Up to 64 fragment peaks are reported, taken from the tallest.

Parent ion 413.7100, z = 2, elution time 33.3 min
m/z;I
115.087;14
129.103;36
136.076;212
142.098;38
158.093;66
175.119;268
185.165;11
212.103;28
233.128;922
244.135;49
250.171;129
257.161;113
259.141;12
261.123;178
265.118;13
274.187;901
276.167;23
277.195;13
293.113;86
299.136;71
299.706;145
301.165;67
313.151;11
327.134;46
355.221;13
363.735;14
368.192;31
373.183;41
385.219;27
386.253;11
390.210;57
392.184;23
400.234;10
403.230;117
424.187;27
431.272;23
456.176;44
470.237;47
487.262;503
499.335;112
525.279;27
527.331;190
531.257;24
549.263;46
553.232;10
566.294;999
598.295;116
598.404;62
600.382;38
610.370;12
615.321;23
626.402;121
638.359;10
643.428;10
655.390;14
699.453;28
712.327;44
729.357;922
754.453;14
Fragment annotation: 175.119 y1 | 274.187 y2 | 403.230 y3 | 566.294 y4 | 729.357 y5 | 261.123 b2 | 424.187 b3 | 553.232 b4 | 158.093 y1-NH3 | 257.161 y2-NH3 | 385.219 y3-H2O | 549.263 y4-NH3 | 712.327 y5-NH3 | 233.128 a2 | 265.118 int. YE-CO | 293.113 int. YE | 327.134 int. YY | 392.184 int. YEV | 456.176 int. YYE | 136.076 imm Y
Interpretation: PYYEVR
Reliability: 99%
Formula: C39H55N9O11; Precursor mass error: +4.0 ppm; Cleavages seen: 5 of 5; Order not shown by the fragments: none

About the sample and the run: Source species: Homo sapiens. enzyme=trypsin. Fragmentation by HCD.